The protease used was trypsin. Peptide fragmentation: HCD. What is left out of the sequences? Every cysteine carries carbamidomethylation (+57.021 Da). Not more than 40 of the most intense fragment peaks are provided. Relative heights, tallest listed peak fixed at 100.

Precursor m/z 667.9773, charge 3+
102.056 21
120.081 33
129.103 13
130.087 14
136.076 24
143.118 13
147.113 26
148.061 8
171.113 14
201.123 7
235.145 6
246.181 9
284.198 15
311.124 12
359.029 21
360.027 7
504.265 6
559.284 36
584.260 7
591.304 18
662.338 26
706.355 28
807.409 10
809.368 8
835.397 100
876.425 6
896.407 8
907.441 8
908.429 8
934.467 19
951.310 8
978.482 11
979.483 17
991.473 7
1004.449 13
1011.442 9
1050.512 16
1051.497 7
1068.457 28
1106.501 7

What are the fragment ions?
102.06 = imm(E) | 120.08 = imm(F) | 129.10 = y1-H2O | 130.09 = y1-NH3 | 147.11 = y1 | 201.12 = int. IS | 246.18 = y2 | 504.27 = y4 | 559.28 = b5 | 584.26 = y11++ | 591.30 = y5 | 662.34 = y6 | 706.36 = b6 | 809.37 = y7 | 835.40 = b7 | 896.41 = y8 | 934.47 = b8 | 991.47 = b9 | 1004.45 = y10-CH4SO | 1011.44 = y9 | 1068.46 = y10 | 1106.50 = b10

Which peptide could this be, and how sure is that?
RISSDFEVGDSM[+15.9949]ASEEVK (prob. 0.99)